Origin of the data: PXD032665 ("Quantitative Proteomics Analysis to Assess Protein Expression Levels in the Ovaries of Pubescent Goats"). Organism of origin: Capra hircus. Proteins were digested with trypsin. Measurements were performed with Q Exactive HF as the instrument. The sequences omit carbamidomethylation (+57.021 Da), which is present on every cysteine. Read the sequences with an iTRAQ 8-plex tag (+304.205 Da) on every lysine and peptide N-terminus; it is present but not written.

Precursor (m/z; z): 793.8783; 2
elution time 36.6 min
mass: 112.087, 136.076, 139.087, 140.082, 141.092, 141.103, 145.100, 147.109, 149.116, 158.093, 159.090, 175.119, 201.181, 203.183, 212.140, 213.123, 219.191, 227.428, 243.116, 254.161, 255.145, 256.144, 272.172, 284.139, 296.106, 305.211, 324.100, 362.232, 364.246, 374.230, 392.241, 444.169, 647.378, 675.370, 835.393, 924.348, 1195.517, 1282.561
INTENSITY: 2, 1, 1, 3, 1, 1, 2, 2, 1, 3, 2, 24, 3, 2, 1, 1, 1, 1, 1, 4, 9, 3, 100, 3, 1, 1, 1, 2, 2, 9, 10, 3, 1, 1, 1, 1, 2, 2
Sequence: SPWCYTTDPR
Conf.: 99%
Modified residues: only the fixed ones; Theoretical neutral mass: 1585.7502 Da; Precursor error: -5.1 ppm; Matched intensity: 82%; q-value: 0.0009; Source protein: Plasminogen (PLG, Q7M323); Residues whose order the peaks leave open: P2-W3, Y5-D8
Identified fragments:
175.119  y1 +R
272.172  y2 +P
1195.517  y9
392.241  b1 +S
675.370  b3 +PW
835.393  b4 +C
158.093  y1-NH3
254.161  y2-H2O
255.145  y2-NH3
364.246  a1
647.378  a3
256.144  internal PW-CO
284.139  internal PW
296.106  internal CY-CO
324.100  internal CY
444.169  internal PWC
112.087  imm(R-NH3)
136.076  imm(Y)
159.090  imm(W)
305.211  whole tag